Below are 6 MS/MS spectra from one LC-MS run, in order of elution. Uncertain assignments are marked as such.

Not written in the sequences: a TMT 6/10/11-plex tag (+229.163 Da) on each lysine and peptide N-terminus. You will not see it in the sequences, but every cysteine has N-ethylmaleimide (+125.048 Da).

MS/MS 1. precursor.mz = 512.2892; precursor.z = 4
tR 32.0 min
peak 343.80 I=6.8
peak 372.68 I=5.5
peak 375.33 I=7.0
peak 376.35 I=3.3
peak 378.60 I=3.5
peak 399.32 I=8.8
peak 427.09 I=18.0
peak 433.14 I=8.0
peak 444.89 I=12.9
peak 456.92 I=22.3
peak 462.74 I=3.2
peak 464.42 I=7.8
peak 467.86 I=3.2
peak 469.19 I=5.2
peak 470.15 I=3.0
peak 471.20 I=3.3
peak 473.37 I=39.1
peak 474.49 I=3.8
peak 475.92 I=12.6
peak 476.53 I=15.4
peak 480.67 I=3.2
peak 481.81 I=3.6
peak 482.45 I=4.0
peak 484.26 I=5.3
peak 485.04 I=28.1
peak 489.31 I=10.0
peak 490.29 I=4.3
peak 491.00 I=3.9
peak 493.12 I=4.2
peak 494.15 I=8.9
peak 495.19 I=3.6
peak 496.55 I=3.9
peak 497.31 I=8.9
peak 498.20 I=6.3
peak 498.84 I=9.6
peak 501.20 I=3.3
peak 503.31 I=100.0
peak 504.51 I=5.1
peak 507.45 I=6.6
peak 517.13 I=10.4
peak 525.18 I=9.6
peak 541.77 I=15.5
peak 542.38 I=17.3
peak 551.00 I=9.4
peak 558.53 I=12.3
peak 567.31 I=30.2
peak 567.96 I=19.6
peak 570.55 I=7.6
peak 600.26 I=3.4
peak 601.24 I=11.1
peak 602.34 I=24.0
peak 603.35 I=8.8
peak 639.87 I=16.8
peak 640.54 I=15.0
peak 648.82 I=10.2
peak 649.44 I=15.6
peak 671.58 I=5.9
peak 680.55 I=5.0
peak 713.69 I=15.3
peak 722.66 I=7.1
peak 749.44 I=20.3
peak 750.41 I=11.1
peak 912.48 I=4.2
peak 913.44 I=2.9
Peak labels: 473.37 -> y2 +PK; 444.89 -> y6(2+); 517.13 -> y8(2+) +SG; 567.31 -> y9(2+) +T; 648.82 -> y10(2+) +Y; 722.66 -> y11(2+) +F; 489.31 -> b3 +GAM; 602.34 -> b4 +I; 749.44 -> b5 +F; 912.48 -> b6 +Y; 551.00 -> b8(2+) +TS; 474.49 -> y2+i; 490.29 -> b3+i; 603.35 -> b4+i; 750.41 -> b5+i; 913.44 -> b6+i
Shortlist:
  GAMIFYTSGTTGRPK picked at isotope +1, 99%
Order not fixed by the main ion series: G1-M3, T10-R13, P14-K15

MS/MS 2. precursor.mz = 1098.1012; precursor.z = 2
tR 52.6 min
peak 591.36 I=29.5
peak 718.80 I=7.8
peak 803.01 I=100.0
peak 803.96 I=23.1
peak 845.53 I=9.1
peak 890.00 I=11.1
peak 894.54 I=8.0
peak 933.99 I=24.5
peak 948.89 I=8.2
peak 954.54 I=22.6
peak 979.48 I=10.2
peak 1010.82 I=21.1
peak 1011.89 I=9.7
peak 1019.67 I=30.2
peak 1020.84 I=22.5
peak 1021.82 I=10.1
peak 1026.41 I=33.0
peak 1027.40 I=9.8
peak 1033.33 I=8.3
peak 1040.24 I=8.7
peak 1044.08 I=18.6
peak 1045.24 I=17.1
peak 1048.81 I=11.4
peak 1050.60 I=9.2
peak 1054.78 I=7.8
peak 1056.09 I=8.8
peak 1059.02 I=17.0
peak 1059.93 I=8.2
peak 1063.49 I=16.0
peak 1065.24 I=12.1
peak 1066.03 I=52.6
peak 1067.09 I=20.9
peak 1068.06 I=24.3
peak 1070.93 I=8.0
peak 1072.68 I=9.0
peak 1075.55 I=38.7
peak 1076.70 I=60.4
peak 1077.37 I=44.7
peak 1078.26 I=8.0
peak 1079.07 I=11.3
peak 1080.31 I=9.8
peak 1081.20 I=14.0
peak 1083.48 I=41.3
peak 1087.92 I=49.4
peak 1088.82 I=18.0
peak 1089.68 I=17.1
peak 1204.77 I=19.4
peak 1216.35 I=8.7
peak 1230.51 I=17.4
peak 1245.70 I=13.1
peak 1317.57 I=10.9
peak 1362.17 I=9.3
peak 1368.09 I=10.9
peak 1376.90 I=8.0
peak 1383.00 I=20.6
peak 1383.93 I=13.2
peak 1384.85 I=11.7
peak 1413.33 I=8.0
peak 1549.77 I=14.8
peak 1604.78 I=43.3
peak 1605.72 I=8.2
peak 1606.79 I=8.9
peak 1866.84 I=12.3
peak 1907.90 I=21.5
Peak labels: 979.48 -> y9; 1604.78 -> y13; 803.01 -> y13(2+); 1866.84 -> y15 +FD; 933.99 -> y15(2+); 591.36 -> b3 +VFD; 718.80 -> b9(2+); 1549.77 -> b10 +I; 890.00 -> b13(2+) +SAA; 1907.90 -> b14 +E; 954.54 -> b14(2+); 1230.51 -> y12-NH3; 1605.72 -> y13+i
Shortlist:
  VFDKD[Dehydrated]GNGYISAAELR, 80%

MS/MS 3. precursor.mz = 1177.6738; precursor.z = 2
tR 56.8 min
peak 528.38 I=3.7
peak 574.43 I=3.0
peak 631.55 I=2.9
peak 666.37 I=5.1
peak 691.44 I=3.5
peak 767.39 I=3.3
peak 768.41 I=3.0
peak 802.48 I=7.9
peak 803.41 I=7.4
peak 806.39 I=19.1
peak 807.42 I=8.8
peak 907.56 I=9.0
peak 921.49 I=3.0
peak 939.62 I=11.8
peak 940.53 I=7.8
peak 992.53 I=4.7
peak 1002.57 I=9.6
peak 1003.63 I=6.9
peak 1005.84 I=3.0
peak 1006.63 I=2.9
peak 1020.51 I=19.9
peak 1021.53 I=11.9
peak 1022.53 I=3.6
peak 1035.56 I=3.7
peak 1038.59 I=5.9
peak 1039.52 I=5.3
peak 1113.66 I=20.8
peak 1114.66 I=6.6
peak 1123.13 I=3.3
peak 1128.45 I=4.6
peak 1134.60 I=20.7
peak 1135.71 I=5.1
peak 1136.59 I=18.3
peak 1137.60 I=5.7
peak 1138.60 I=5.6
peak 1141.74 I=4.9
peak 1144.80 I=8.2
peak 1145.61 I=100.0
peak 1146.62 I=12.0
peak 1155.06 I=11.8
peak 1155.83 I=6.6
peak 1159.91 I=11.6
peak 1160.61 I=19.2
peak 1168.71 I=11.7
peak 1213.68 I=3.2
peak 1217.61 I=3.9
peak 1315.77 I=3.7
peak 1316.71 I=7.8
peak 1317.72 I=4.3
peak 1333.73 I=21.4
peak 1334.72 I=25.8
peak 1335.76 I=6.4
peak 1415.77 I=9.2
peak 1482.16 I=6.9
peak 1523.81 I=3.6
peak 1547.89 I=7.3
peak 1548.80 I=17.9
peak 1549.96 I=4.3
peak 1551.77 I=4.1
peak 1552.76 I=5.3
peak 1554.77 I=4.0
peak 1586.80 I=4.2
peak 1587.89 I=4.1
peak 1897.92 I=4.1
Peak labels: 574.43 -> y3 +PTK; 802.48 -> y6 +GNG; 939.62 -> y7 +H; 1038.59 -> y8 +V; 1333.73 -> y11 +PVV; 1547.89 -> y13 +TL; 528.38 -> b3 +NLA; 691.44 -> b4 +Y; 806.39 -> b5 +D; 907.56 -> b6 +T; 1020.51 -> b7 +L; 1551.77 -> b12; 921.49 -> y7-H2O; 1316.71 -> y11-NH3; 1002.57 -> b7-H2O; 992.53 -> a7; 1523.81 -> a12; 807.42 -> b5+i; 940.53 -> y7+i; 1317.72 -> y11-NH3+i
Shortlist:
  NLAYDTLPVVVHGNGPTK picked at isotope +1, 95%
Order not fixed by the main ion series: N1-A3, P8-V10, G13-G15, P16-K18

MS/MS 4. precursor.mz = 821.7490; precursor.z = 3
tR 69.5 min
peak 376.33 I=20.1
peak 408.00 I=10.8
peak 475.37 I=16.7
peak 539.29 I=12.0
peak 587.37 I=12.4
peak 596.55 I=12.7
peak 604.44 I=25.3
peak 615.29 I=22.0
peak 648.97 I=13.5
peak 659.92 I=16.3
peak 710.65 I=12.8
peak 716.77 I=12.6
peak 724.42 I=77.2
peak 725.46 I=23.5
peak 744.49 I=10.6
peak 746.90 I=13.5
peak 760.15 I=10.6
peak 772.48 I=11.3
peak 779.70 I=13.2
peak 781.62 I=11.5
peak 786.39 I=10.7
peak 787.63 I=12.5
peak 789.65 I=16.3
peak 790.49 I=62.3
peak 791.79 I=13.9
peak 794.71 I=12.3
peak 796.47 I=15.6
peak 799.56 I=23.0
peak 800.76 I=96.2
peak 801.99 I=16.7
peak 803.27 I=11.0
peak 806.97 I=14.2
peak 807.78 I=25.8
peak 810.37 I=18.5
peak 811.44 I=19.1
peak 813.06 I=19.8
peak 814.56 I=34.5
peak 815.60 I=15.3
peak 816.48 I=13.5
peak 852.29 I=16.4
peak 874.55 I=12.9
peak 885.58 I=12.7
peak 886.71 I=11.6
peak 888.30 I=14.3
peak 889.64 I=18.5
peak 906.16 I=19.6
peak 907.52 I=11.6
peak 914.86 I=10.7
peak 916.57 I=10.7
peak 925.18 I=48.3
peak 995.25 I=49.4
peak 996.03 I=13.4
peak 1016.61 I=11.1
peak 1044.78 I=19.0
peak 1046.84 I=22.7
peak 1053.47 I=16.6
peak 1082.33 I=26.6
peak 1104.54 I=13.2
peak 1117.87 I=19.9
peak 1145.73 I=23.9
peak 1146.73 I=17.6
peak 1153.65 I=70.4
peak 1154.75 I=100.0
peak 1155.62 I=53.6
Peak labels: 376.33 -> y1 +K; 475.37 -> y2 +V; 604.44 -> y3 +E; 814.56 -> y5 +PI; 408.00 -> y5(2+); 885.58 -> y6 +A; 1016.61 -> y7 +M; 779.70 -> y11(2+); 889.64 -> y13(2+) +GY; 925.18 -> y14(2+) +A; 1082.33 -> y17(2+) +ANE; 615.29 -> b4; 1053.47 -> b8; 724.42 -> b11(2+) +NEE[Cation:Na]; 995.25 -> b16(2+); 1044.78 -> b17(2+) +V; 587.37 -> y3-NH3 or a4; 648.97 -> b10(2+) or y9(2+); 815.60 -> y5+i
Shortlist:
  AANEAGYFNEEMAPIEVK and a sodium ion in place of a proton (+21.982 Da), position not fixed by the fragments, 90%

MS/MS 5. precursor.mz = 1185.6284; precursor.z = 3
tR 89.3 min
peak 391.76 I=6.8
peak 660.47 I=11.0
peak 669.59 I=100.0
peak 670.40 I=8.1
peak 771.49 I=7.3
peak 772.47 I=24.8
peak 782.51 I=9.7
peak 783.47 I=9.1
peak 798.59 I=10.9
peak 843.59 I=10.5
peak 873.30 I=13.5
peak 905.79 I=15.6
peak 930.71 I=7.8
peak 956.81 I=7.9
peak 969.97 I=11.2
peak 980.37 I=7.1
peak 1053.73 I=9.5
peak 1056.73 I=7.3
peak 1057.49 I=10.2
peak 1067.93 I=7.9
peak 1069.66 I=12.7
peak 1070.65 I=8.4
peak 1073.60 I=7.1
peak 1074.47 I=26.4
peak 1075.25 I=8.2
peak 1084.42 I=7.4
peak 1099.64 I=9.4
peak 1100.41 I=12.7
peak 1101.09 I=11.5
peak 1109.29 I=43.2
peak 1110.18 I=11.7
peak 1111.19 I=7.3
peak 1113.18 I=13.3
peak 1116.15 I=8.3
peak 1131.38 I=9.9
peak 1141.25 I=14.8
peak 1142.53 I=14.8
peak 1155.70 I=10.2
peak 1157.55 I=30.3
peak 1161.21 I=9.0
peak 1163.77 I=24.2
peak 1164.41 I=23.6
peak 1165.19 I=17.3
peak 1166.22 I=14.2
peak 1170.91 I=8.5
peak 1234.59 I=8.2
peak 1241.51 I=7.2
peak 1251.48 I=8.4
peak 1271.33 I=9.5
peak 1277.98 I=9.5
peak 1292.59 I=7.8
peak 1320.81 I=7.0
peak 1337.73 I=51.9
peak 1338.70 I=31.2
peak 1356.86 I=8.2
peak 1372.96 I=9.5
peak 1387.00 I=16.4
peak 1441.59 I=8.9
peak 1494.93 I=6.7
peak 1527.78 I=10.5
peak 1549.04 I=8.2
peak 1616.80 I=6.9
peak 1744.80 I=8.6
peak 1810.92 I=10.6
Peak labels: 782.51 -> y4; 391.76 -> y4(2+); 1337.73 -> y9; 669.59 -> y9(2+); 1744.80 -> y12 +EYD; 930.71 -> y13(2+) +D; 980.37 -> y14(2+) +V; 1053.73 -> y15(2+) +F; 843.59 -> b6; 956.81 -> b7 +L; 1069.66 -> b8 +I; 798.59 -> b12(2+); 905.79 -> b14(2+) +VD; 969.97 -> b15(2+) +E; 1109.29 -> b17(2+) +YD; 1157.55 -> b18(2+) +P; 1387.00 -> b22(2+); 1113.18 -> y16-H2O(2+); 1070.65 -> b8+i; 1338.70 -> y9+i
Shortlist:
  SALTIQLIQNHFVDEYDPTIEDSYRK picked at isotope +1, 30%

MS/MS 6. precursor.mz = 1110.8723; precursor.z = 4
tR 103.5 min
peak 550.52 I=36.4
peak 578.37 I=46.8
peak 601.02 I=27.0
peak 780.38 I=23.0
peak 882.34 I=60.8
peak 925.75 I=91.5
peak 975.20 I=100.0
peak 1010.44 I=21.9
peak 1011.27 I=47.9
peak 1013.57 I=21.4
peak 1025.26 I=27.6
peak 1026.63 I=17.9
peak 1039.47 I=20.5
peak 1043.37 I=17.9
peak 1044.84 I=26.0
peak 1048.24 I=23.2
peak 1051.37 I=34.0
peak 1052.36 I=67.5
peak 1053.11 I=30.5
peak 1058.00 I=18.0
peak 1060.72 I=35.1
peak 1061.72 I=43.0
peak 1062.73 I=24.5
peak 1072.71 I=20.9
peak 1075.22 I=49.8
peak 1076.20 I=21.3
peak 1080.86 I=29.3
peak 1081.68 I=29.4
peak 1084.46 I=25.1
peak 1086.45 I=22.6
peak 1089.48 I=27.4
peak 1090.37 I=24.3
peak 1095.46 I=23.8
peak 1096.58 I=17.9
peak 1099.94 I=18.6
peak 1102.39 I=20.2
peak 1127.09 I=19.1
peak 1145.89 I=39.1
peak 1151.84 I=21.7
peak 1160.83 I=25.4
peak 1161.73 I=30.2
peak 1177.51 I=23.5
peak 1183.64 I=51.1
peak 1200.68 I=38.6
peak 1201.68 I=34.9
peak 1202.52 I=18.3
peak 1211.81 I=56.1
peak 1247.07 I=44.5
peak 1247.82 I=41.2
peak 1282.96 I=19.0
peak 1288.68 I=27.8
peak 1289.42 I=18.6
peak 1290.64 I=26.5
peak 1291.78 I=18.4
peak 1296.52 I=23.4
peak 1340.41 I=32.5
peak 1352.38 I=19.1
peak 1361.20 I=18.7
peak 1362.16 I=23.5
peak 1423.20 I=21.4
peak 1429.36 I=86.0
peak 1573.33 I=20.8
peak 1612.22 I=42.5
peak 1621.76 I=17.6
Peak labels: 578.37 -> y3 +AMK; 780.38 -> y5 +SD; 1177.51 -> y9; 1290.64 -> y10 +I; 1025.26 -> y15(2+); 1060.72 -> y16(2+) +A; 1160.83 -> y18(2+) +IS; 1247.07 -> y20(2+) +AT; 1296.52 -> y21(2+) +V; 550.52 -> b6(2+); 1200.68 -> b7 +T; 601.02 -> b7(2+); 925.75 -> b13(2+); 975.20 -> b14(2+) +V; 1145.89 -> b27(3+); 1288.68 -> b31(3+); 1081.68 -> b6-H2O; 1183.64 -> b28(3+) or b7-NH3; 1201.68 -> b7+i; 1291.78 -> y10+i
Shortlist:
  QSKPVTTPE[Dehydrated]EIAQVATISANGDKDIGNIISDAMK, 35%
  QSKPVTTPEE[Dehydrated]IAQVATISANGDKDIGNIISDAMK, 35%

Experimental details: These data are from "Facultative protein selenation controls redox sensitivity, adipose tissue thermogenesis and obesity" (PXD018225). Organism: Mus musculus. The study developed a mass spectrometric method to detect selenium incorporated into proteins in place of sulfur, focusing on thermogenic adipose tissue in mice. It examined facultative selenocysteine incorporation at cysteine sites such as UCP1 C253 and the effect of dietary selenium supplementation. Enzymatic digestion was performed using trypsin. Mass spectrometer LTQ Orbitrap Velos, fragmentation CID. MS2 resolution: low (0.5 m/z tolerance).